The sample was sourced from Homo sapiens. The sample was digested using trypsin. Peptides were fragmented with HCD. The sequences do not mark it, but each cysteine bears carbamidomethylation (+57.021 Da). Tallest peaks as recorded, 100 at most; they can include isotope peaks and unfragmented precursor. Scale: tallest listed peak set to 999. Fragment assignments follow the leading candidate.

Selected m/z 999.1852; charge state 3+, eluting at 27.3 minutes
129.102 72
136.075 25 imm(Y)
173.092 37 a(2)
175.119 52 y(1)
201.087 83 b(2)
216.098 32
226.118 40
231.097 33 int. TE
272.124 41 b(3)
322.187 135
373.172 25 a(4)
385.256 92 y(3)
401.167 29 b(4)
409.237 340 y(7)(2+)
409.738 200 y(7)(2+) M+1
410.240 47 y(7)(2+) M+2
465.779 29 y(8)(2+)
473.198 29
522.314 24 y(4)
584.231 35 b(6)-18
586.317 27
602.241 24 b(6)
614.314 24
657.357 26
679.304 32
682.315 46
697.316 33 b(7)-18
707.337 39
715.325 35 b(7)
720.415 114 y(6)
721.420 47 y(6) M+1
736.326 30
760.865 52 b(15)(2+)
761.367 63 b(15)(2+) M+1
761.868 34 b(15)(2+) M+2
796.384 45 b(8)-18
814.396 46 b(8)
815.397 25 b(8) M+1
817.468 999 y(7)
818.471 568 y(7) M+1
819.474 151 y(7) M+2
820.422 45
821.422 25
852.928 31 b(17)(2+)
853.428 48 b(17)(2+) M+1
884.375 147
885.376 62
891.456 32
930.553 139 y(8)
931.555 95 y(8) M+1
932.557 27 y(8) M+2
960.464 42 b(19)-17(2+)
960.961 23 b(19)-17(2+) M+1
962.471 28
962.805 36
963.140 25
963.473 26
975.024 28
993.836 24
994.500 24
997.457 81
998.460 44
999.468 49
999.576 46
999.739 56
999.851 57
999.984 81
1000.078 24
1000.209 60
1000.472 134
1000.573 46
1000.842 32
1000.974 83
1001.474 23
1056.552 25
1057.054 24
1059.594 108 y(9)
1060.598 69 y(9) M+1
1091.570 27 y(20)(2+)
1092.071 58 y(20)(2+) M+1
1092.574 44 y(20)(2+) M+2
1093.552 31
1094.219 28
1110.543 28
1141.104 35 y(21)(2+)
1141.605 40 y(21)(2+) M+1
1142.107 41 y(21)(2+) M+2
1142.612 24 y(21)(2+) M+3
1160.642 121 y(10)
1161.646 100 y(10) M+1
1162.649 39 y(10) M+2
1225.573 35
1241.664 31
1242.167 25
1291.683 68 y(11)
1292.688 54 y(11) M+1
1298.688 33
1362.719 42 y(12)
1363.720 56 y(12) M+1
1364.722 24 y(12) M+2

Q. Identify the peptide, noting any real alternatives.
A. EAAENSLVAYKAASDIAMTELPPTHPIR, almost certain, 99%

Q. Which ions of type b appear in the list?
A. b2, b3, b4, b6, b7, b8, b15 and b17.

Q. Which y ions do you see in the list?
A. y1, y3, y4, y6, y7, y8, y9, y10, y11, y12, y20 and y21.

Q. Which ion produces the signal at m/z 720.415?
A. It is y(6) at m/z 720.415: the last 6 residues (PTHPIR), charge 1+.

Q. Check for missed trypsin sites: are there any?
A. The chain stayed uncut after K11, which makes 1.